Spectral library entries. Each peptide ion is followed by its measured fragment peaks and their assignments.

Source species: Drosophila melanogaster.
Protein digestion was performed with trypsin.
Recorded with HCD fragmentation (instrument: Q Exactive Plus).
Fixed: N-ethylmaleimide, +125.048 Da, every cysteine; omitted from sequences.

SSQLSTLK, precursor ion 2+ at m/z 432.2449
60.045=560[a1] 63.833=193 63.835=97 70.066=739 72.082=492
73.048=69 74.061=119[imm. T] 84.045=253[imm. Q-NH3] 84.081=388[imm. K-NH3] 86.097=633[imm. L/I]
91.058=331 98.985=235 101.071=999[imm. Q] 102.055=235 110.072=170
112.087=76 115.087=72 129.066=548 129.102=484[y1-H2O] 130.087=138[y1-NH3]
136.076=93 147.077=690[a2] 147.113=396[y1] 157.061=136[b2-H2O] 167.056=135
169.052=78 173.129=83 175.072=445[b2] 175.119=232 189.087=129
199.071=81 201.124=165 208.953=91 210.950=97 212.103=67
216.098=139 217.082=163 260.197=98[y2] 285.119=81[b3-H2O] 294.148=122
336.208=238[y6-H2O++] 344.977=87 359.028=121 360.030=134 361.026=704
361.183=70 361.245=70[y3] 368.699=79 374.209=134 375.200=126
380.216=128[y7-NH3++] 388.729=75[y7++] 407.233=101 415.037=72 423.244=101[precursor-H2O++]
423.723=67 448.277=265[y4] 520.317=156 559.345=88 561.361=409[y5]
672.395=225[y6-NH3] 688.386=77 689.421=232[y6] 736.392=133
Confidence in the match: very strong, 99%

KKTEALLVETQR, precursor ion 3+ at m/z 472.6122
102.055=57[imm. E] 110.072=96 120.081=82 127.087=56 129.103=209[b2++]
141.102=67 147.113=81 157.134=76[int AL-CO] 169.097=84 175.119=198[y1]
185.129=55[int AL] 185.165=143[int LV-CO] 186.124=708 187.144=59 199.181=55[int LL-CO]
201.123=83[int VE-CO] 213.160=71[int LV] 214.119=199 215.139=62 227.175=48[int LL]
229.119=98[int VE] 231.098=36[int TE] 237.135=61 243.134=36 244.166=38
262.140=54 286.151=42[y2-NH3] 302.134=53[int TEA] 303.178=40[y2] 307.667=37[y5-H2O++]
313.697=54 316.672=64[y5++] 322.211=332 336.208=144[b6++] 343.161=73
370.239=47 372.187=41 378.753=366 390.198=78 392.750=70[b7++]
404.226=399[y3] 420.729=52 422.228=54 428.287=56 455.730=57
487.287=37[b4] 489.268=99 515.258=121[y4-H2O] 533.268=999[y4] 558.325=133[b5]
602.351=156 614.324=39[y5-H2O] 632.337=865[y5] 643.416=36[a6] 653.398=36[b6-H2O]
654.384=44[b6-NH3] 671.409=515[b6] 706.388=57 713.383=117 731.394=548
745.421=269[y6] 770.477=90 784.493=313[b7] 840.444=102
Confidence in the match: very strong, 99%